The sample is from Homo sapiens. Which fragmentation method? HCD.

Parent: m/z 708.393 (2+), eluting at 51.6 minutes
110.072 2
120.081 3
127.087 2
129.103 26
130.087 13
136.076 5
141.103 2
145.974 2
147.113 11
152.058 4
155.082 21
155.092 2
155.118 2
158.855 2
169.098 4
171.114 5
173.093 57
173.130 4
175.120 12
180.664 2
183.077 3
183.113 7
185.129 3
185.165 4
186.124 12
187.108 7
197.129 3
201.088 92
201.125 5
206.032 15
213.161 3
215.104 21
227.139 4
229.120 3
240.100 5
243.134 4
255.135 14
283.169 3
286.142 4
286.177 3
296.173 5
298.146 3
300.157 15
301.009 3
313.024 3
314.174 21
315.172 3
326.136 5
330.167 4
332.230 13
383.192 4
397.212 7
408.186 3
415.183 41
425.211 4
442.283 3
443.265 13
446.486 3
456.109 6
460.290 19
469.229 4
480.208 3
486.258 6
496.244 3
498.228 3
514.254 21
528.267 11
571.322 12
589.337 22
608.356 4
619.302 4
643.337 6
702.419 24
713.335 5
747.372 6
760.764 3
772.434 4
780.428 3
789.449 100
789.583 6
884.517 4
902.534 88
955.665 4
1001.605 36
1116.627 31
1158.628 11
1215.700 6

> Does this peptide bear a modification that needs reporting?
None to report.

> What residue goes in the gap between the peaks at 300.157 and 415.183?
Gap: 115.026 | Match: aspartate (D) | Residue mass: 115.027

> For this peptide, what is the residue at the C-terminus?
Residue: lysine (K).

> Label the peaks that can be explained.
147.113 is y1 +K | 332.230 is y3 +GK | 460.290 is y4 +Q | 589.337 is y5 +E | 702.419 is y6 +L | 789.449 is y7 +S | 902.534 is y8 +I | 1001.605 is y9 +V | 1116.627 is y10 +D | 1215.700 is y11 +V | 608.356 is y11²⁺ | 201.088 is b2 +AE | 300.157 is b3 +V | 415.183 is b4 +D | 514.254 is b5 +V | 129.103 is y1-H2O | 130.087 is y1-NH3 | 442.283 is y4-H2O | 443.265 is y4-NH3 | 571.322 is y5-H2O | 884.517 is y8-H2O | 183.077 is b2-H2O | 496.244 is b5-H2O | 173.093 is a2 | 486.258 is a5 | 173.130 is int(IS-CO) | 183.113 is int(IS-H2O) | 185.165 is int(VI-CO) | 186.124 is int(GK) | 187.108 is int(VD-CO) | 201.125 is int(IS) | 213.161 is int(VI) | 215.104 is int(VD) | 229.120 is int(EV) | 243.134 is int(LE) | 314.174 is int(VDV) | 330.167 is int(SLE)

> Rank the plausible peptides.
- AEVDVISLEQGKK: confident, 99%

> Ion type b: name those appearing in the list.
b2, b3, b4 and b5.

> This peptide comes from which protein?
WD repeat-containing protein 46 (WDR46, O15213), residues 522 to 534.